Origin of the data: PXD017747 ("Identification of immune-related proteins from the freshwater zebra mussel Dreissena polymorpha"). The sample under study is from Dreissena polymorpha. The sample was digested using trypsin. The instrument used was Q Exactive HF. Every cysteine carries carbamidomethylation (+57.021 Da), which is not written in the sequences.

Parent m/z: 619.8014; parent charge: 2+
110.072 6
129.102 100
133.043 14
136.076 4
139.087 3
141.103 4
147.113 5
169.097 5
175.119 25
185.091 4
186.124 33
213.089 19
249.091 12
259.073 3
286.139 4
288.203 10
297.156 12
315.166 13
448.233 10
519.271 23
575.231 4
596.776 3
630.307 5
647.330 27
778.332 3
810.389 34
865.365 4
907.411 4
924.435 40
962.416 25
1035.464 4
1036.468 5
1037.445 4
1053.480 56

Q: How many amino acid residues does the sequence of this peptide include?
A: A total of 10 residues.

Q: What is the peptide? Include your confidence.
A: GKENYQACLR
ID confidence: 99%

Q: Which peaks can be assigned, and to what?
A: y1 at 175.12, y2 at 288.20, y3 at 448.23, y4 at 519.27, y5 at 647.33, y6 at 810.39, y7 at 924.44, y8 at 1053.48, b2 at 186.12, b3 at 315.17, y5-NH3 at 630.31, y7-NH3 at 907.41, y8-H2O at 1035.46, b2-NH3 at 169.10, b3-H2O at 297.16, immonium C(cam) at 133.04, immonium Y at 136.08